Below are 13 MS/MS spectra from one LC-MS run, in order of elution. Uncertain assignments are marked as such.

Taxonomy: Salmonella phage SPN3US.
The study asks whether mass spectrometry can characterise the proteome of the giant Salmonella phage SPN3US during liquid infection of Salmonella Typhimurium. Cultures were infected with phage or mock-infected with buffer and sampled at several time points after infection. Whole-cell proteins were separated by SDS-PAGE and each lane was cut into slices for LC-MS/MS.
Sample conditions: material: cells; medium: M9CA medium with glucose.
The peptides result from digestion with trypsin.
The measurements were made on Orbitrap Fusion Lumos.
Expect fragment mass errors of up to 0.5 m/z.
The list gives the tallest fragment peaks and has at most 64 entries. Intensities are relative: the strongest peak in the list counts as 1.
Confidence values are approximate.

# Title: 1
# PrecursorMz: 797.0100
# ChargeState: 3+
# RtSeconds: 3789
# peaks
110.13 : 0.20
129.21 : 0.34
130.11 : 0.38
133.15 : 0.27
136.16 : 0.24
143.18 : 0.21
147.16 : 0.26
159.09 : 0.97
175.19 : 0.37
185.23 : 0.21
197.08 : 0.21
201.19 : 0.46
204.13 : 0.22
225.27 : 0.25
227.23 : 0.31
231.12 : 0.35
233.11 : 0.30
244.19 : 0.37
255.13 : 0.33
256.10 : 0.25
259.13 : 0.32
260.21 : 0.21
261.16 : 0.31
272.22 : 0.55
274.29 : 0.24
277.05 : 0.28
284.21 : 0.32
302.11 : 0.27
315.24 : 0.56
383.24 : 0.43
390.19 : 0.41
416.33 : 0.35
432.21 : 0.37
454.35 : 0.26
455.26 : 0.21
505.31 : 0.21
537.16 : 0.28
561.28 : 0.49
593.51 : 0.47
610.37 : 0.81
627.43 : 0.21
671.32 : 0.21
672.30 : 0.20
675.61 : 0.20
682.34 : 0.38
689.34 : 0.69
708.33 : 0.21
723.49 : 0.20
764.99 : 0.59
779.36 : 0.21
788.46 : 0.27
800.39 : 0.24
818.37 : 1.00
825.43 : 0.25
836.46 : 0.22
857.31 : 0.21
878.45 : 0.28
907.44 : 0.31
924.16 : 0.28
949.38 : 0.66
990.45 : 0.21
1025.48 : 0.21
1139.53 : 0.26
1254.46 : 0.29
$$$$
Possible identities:
* IGEVH(+57.02)DGAATMDWMEQEQER | 55%
* IGE(+57.02)VHDGAATMDWMEQEQER | 10%
* (+57.02)-IGEVHDGAATMDWMEQEQER | 5%
Explained peaks (top candidate): 175.19 is y1, 432.21 is y3, 561.28 is y4, 689.34 is y5, 818.37 is y6, 949.38 is y7, 708.33 is b6, 383.24 is b7^2+, 836.46 is b8, 907.44 is b9, 454.35 is b9^2+, 1139.53 is b11, 1254.46 is b12, 671.32 is y5-18, 800.39 is y6-18, 990.45 is b10-18, 143.18 is a2, 272.22 is a3, 159.09 is imm W

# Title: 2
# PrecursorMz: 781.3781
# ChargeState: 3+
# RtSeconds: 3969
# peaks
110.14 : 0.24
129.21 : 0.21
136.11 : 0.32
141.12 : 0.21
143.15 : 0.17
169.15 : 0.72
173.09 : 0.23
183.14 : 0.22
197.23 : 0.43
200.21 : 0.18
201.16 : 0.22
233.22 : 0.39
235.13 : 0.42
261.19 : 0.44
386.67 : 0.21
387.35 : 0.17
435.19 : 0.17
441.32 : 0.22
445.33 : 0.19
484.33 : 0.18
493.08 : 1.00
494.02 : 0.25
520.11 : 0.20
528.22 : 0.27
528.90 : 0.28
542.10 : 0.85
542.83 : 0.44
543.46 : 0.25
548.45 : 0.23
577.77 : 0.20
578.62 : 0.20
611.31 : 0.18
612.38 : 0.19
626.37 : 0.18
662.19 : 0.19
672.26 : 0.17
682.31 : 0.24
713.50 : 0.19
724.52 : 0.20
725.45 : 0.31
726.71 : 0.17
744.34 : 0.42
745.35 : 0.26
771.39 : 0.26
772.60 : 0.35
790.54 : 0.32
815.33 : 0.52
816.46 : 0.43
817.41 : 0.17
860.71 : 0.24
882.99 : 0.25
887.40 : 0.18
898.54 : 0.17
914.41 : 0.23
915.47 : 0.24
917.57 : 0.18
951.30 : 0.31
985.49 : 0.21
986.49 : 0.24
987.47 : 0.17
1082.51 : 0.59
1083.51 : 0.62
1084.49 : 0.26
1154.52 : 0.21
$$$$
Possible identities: unassigned

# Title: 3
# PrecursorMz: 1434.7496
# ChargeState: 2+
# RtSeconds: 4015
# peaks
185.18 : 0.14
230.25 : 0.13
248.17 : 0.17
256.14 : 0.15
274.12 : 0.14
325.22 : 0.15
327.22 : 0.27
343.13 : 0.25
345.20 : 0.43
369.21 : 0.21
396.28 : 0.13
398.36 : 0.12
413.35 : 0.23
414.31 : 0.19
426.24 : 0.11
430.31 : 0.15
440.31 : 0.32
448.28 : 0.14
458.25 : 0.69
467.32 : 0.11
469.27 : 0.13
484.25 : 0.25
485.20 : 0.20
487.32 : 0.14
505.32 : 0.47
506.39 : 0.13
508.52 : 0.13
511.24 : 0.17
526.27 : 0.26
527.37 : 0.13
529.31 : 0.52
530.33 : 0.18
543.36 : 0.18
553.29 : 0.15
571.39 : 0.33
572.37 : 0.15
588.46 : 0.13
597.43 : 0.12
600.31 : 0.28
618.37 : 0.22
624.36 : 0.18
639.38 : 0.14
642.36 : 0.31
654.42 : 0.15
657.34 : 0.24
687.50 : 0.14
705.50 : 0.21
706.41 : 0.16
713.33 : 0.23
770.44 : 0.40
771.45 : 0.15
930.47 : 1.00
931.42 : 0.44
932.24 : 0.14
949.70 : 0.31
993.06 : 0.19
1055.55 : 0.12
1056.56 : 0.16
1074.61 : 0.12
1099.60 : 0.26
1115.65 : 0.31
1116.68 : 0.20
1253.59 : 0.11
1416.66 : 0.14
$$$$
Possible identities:
* LDSAALAAGISPSYINAHGKPQSIGAETK with an M+1 precursor | 98%
Explained peaks: 248.17 is y2, 448.28 is y4, 505.32 is y5, 618.37 is y6, 705.50 is y7, 930.47 is y9, 1115.65 is y11, 949.70 is y18^2+, 993.06 is y19^2+, 458.25 is b5, 571.39 is b6, 642.36 is b7, 713.33 is b8, 770.44 is b9, 487.32 is y5-18, 687.50 is y7-18, 369.21 is b4-18, 440.31 is b5-18, 553.29 is b6-18, 624.36 is b7-18, 543.36 is a6, 430.31 is a5 or y4-18, 506.39 is y5 13C, 572.37 is b6 13C, 771.45 is b9 13C, 931.42 is y9 13C, 1116.68 is y11 13C

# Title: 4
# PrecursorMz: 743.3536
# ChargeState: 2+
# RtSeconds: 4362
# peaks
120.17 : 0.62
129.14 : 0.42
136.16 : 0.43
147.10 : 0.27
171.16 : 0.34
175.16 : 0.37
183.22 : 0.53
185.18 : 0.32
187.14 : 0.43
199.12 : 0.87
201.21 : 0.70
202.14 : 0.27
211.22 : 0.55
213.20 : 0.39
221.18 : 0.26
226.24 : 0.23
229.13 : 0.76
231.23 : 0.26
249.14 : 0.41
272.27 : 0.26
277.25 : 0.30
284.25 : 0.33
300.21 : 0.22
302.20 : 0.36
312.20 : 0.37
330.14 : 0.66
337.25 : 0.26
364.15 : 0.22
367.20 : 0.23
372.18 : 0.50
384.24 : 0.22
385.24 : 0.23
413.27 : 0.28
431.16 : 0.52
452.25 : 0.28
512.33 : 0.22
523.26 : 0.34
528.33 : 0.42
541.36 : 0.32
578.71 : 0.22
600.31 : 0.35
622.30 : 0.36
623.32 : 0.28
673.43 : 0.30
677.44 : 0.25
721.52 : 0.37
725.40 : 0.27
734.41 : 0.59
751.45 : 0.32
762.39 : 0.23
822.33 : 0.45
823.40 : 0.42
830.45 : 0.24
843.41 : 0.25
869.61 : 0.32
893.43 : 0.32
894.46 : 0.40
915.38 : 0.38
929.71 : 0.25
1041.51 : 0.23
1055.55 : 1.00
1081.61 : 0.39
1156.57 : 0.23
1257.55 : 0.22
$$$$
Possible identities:
* (+26.02)-DGMTPDAVIEHFK | 80%
* VETDFAAEVAAM(+15.99)SK with an M+1 precursor | 5%
Explained peaks (top candidate): 147.10 is y1, 673.43 is y5, 843.41 is y7, 1055.55 is y9, 1156.57 is y10, 578.71 is y10^2+, 199.12 is b2, 330.14 is b3, 431.16 is b4, 129.14 is y1-18, 312.20 is b3-18, 171.16 is a2, 302.20 is a3, 413.27 is y3-18 or b4-18, 528.33 is b5 or y9^2+, 734.41 is precursor-18^2+, 120.17 is imm F

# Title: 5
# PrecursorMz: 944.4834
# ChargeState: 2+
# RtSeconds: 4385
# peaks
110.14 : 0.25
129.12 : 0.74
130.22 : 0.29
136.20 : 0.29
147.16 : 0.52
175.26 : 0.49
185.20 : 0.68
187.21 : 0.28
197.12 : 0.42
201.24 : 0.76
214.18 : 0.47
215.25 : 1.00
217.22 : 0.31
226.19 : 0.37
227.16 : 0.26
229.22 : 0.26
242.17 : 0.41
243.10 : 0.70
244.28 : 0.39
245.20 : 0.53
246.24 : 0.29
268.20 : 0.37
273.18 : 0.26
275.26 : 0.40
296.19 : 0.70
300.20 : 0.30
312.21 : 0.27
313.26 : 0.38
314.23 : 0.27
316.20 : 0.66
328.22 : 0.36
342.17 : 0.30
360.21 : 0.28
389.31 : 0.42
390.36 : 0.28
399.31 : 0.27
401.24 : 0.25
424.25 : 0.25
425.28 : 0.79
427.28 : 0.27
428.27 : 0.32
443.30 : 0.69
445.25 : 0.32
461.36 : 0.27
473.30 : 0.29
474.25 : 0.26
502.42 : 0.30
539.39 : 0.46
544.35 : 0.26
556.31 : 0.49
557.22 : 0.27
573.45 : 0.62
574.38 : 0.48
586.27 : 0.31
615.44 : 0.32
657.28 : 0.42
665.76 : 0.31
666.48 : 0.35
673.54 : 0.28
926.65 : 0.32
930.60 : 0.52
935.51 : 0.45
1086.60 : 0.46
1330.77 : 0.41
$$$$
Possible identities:
* Q(+0.98)LAEDPFNNWVALNKK | 85%
Explained peaks: 147.16 is y1, 275.26 is y2, 389.31 is y3, 502.42 is y4, 573.45 is y5, 1086.60 is y9, 1330.77 is y11, 243.10 is b2, 314.23 is b3, 443.30 is b4, 129.12 is y1-18, 226.19 is b2-17, 296.19 is b3-18, 425.28 is b4-18, 215.25 is a2, 935.51 is precursor-18^2+

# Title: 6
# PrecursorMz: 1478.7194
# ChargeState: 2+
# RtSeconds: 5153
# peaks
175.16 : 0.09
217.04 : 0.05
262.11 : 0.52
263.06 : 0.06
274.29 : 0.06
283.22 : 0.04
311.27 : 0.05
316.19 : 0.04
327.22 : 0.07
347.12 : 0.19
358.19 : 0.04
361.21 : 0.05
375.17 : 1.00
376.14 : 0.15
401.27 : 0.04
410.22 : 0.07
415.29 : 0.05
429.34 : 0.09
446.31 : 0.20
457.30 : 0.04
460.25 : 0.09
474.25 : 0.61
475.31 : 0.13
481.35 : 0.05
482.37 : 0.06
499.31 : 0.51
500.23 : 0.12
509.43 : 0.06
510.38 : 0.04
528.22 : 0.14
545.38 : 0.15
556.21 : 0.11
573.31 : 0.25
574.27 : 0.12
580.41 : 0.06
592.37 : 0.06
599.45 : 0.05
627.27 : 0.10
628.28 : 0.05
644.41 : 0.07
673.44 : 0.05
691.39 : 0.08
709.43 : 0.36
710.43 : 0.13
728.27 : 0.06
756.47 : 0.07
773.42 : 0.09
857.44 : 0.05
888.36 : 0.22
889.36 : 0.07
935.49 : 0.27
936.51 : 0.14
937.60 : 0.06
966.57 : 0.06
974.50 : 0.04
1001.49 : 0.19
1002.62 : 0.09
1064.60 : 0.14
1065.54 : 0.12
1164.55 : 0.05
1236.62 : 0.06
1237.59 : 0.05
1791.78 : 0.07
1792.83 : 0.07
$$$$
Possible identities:
* M(+15.99)NIVVAEDLYPESLEGDEPEPLPQVR with an M+1 precursor | 99%
Explained peaks: 175.16 is y1, 274.29 is y2, 499.31 is y4, 709.43 is y6, 935.49 is y8, 1064.60 is y9, 1236.62 is y11, 1791.78 is y16, 262.11 is b2, 375.17 is b3, 474.25 is b4, 573.31 is b5, 644.41 is b6, 773.42 is b7, 888.36 is b8, 1001.49 is b9, 1164.55 is b10, 481.35 is y4-18, 482.37 is y4-17, 691.39 is y6-18, 358.19 is b3-17, 457.30 is b4-17, 556.21 is b5-17, 627.27 is b6-17, 756.47 is b7-17, 347.12 is a3, 446.31 is a4, 545.38 is a5, 376.14 is b3 13C, 475.31 is b4 13C, 500.23 is y4 13C, 574.27 is b5 13C, 628.28 is b6-17 13C, 710.43 is y6 13C, 889.36 is b8 13C, 936.51 is y8 13C, 1002.62 is b9 13C, 1065.54 is y9 13C, 1237.59 is y11 13C, 1792.83 is y16 13C

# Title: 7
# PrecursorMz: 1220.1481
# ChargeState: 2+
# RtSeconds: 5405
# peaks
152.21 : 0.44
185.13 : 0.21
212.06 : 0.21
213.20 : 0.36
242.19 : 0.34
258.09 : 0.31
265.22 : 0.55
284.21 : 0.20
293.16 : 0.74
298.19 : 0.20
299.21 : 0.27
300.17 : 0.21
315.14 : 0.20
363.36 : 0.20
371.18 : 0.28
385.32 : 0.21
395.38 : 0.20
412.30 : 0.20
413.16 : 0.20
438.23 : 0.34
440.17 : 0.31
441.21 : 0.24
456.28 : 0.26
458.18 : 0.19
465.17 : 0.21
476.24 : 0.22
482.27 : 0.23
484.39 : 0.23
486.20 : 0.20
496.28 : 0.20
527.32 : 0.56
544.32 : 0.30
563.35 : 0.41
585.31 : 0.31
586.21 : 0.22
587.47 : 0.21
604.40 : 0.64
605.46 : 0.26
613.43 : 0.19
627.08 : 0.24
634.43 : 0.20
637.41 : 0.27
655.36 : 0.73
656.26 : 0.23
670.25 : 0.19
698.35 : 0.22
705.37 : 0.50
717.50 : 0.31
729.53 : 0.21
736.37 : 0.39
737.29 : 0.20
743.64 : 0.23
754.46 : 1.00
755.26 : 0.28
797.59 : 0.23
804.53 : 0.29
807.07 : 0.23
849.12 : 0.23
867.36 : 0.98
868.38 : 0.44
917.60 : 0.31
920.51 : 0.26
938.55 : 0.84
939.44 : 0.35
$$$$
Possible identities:
* (+43.01)-HIYAQVIAPNGSEVLVAASTVEK | 50%
Explained peaks: 476.24 is y4, 563.35 is y5, 634.43 is y6, 705.37 is y7, 804.53 is y8, 917.60 is y9, 604.40 is b11^2+, 458.18 is y4-18

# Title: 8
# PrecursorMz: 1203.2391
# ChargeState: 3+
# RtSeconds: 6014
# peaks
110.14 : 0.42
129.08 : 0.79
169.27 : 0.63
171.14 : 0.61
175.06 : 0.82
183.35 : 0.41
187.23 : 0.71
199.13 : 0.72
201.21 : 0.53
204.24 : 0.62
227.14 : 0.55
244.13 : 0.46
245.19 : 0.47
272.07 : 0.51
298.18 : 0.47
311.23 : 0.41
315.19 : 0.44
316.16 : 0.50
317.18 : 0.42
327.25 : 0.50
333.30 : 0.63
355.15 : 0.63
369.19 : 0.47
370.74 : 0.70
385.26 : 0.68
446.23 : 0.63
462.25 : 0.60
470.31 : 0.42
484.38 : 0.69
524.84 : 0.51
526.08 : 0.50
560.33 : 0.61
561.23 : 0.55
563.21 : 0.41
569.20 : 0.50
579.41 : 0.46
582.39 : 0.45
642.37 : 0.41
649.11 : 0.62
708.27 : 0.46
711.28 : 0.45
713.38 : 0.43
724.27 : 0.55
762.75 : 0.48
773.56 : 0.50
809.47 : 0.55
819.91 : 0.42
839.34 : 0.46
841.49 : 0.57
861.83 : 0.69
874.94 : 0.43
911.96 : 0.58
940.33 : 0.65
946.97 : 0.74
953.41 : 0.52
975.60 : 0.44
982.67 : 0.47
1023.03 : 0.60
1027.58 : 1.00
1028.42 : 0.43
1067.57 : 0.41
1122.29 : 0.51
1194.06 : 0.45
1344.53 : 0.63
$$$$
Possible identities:
* VPTADLEDDRPSLPDEAALGVTYDNIDDYLEGK with an M+1 precursor | 90%
Explained peaks: 204.24 is y2, 333.30 is y3, 446.23 is y4, 839.34 is y7, 298.18 is b3, 484.38 is b5, 841.49 is b8, 649.11 is b12^2+, 946.97 is b18^2+, 579.41 is b6-18, 169.27 is a2

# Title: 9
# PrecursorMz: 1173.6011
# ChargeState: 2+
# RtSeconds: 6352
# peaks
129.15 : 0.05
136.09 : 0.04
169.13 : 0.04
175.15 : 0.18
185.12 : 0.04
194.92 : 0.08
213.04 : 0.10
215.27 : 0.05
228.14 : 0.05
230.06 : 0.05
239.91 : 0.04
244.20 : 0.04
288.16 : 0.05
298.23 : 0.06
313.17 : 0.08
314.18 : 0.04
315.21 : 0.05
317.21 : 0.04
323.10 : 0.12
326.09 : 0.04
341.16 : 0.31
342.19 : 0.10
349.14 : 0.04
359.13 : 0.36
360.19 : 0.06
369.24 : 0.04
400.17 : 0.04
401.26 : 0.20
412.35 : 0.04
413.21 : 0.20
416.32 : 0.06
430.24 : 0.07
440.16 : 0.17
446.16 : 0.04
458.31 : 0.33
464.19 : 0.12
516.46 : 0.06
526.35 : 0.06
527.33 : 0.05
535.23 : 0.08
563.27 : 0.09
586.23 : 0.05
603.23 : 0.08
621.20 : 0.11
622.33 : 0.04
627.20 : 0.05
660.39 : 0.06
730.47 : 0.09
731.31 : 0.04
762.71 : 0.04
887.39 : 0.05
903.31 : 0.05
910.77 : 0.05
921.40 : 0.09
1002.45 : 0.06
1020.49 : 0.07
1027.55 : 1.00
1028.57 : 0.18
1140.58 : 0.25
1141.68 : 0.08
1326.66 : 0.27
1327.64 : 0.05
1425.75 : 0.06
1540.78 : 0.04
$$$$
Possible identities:
* (+42.01)-STQVYGQDVWLPAETLDLIR | 80%
Explained peaks: 175.15 is y1, 288.16 is y2, 401.26 is y3, 516.46 is y4, 730.47 is y6, 1027.55 is y9, 1140.58 is y10, 1326.66 is y11, 1425.75 is y12, 1540.78 is y13, 359.13 is b3, 458.31 is b4, 621.20 is b5, 921.40 is b8, 1020.49 is b9, 213.04 is b2-18, 341.16 is b3-18, 440.16 is b4-18, 603.23 is b5-18, 660.39 is b6-18, 903.31 is b8-18, 1002.45 is b9-18, 430.24 is a4, 136.09 is imm Y, 360.19 is b3 13C, 622.33 is b5 13C, 731.31 is y6 13C, 1028.57 is y9 13C, 1141.68 is y10 13C, 1327.64 is y11 13C

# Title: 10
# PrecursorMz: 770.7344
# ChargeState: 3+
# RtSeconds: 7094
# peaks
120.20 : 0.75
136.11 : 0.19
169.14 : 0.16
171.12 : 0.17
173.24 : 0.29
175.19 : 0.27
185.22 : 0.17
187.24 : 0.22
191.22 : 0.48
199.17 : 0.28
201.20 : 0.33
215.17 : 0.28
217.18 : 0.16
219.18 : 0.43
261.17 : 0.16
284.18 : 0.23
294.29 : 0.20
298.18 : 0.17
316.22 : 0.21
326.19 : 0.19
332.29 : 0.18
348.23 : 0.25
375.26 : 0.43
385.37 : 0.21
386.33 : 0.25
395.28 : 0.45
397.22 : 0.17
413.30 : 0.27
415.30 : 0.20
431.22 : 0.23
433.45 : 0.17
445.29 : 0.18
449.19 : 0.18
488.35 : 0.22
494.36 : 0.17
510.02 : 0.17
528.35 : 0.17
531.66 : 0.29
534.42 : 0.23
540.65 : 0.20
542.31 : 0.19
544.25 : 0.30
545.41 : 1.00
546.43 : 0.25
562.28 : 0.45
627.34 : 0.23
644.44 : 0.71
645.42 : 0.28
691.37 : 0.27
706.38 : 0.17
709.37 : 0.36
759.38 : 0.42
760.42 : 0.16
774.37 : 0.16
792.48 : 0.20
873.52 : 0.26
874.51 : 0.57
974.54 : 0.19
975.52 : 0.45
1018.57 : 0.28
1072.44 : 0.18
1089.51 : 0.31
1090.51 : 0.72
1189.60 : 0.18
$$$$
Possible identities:
* FAETLFPTITVDTN(+0.98)DVGITVR | 95%
Explained peaks: 175.19 is y1, 375.26 is y3, 488.35 is y4, 545.41 is y5, 644.44 is y6, 759.38 is y7, 874.51 is y8, 975.52 is y9, 1090.51 is y10, 1189.60 is y11, 219.18 is b2, 348.23 is b3, 449.19 is b4, 562.28 is b5, 709.37 is b6, 528.35 is y5-17, 792.48 is y15-18^2+, 201.20 is b2-18, 431.22 is b4-18, 544.25 is b5-18, 691.37 is b6-18, 191.22 is a2, 120.20 is imm F, 546.43 is y5 13C, 645.42 is y6 13C, 760.42 is y7 13C

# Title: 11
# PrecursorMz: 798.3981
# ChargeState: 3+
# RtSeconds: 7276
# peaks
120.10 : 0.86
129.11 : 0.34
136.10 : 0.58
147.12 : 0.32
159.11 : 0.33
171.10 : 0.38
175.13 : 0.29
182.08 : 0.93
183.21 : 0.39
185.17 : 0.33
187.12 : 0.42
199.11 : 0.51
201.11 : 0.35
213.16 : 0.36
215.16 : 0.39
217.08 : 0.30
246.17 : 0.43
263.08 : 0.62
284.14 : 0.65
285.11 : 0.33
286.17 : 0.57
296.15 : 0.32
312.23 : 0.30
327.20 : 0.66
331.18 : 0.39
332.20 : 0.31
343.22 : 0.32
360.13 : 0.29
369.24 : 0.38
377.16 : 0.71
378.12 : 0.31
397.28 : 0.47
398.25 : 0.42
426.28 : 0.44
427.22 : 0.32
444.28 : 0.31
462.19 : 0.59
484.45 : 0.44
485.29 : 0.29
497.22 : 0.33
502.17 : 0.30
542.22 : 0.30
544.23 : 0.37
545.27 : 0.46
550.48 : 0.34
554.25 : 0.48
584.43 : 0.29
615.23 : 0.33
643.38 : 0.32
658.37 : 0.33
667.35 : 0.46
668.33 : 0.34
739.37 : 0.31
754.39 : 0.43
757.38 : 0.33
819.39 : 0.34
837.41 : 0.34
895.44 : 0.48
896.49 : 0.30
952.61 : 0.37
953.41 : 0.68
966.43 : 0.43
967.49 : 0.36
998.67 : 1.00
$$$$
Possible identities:
* DM(+15.99)GGLPDALFVIDADHEHIAIK | 80%
Explained peaks: 147.12 is y1, 331.18 is y3, 444.28 is y4, 754.39 is y13^2+, 952.61 is y17^2+, 263.08 is b2, 377.16 is b4, 129.11 is y1-18, 360.13 is b4-17, 120.10 is imm F

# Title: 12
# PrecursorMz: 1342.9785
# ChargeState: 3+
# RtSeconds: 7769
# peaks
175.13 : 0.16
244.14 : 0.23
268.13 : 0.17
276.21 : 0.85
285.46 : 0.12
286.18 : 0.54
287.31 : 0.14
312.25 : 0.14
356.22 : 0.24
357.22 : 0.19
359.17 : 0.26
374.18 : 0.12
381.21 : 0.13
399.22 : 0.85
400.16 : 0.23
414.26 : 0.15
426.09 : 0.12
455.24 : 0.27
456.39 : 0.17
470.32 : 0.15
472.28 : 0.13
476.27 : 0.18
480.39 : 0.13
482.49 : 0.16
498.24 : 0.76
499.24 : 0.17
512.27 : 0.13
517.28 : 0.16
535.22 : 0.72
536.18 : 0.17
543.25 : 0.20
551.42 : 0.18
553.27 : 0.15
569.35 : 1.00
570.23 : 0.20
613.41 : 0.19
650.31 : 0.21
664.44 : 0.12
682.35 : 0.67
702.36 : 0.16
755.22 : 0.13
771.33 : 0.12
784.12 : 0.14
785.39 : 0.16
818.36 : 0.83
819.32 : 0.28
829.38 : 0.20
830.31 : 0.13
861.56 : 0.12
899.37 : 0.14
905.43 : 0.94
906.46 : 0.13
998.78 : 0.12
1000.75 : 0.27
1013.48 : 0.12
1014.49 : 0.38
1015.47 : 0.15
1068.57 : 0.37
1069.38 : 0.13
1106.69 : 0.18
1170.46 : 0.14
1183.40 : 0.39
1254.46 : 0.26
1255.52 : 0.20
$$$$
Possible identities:
* (+42.01)-DQLVALFNAANSGLSSPLTAADVTFGAVADYSPADSGDTR | 40%
Explained peaks: 175.13 is y1, 276.21 is y2, 535.22 is y5, 650.31 is y6, 818.36 is y8, 905.43 is y9, 1183.40 is y11, 1254.46 is y12, 286.18 is b2, 399.22 is b3, 498.24 is b4, 569.35 is b5, 682.35 is b6, 829.38 is b7, 1014.49 is b9, 374.18 is y3-17, 517.28 is y5-18, 381.21 is b3-18, 664.44 is b6-18, 268.13 is b2-18 or y5^2+, 1068.57 is y10 or b10-17, 400.16 is b3 13C, 499.24 is b4 13C, 536.18 is y5 13C, 570.23 is b5 13C, 819.32 is y8 13C, 830.31 is b7 13C, 906.46 is y9 13C, 1015.47 is b9 13C, 1255.52 is y12 13C

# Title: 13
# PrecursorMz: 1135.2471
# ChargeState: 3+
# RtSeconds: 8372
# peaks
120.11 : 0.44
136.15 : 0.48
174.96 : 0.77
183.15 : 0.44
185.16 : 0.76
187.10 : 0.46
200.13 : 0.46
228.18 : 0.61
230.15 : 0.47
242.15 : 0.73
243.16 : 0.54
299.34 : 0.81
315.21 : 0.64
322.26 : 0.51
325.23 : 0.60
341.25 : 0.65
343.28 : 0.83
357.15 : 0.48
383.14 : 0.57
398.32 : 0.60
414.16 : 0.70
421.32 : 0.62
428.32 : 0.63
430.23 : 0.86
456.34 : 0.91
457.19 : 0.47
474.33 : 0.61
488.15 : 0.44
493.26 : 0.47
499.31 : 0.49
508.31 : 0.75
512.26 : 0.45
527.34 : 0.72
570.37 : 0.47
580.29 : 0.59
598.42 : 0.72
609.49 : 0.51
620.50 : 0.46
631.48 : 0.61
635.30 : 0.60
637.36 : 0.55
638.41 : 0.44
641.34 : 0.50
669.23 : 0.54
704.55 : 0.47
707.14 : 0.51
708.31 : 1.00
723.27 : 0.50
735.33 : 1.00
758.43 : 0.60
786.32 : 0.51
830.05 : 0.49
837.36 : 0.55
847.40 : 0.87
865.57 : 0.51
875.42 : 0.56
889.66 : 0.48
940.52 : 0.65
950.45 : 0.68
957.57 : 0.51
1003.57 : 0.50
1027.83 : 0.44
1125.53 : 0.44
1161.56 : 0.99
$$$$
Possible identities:
* TGAILAATQLDDGQLLVQAVMNNDLEAESVFR with an M+1 precursor | 90%
Explained peaks: 322.26 is y2, 421.32 is y3, 508.31 is y4, 637.36 is y5, 708.31 is y6, 837.36 is y7, 950.45 is y8, 230.15 is b3, 343.28 is b4, 456.34 is b5, 527.34 is b6, 598.42 is b7, 940.52 is b10 or b19^2+, 120.11 is imm F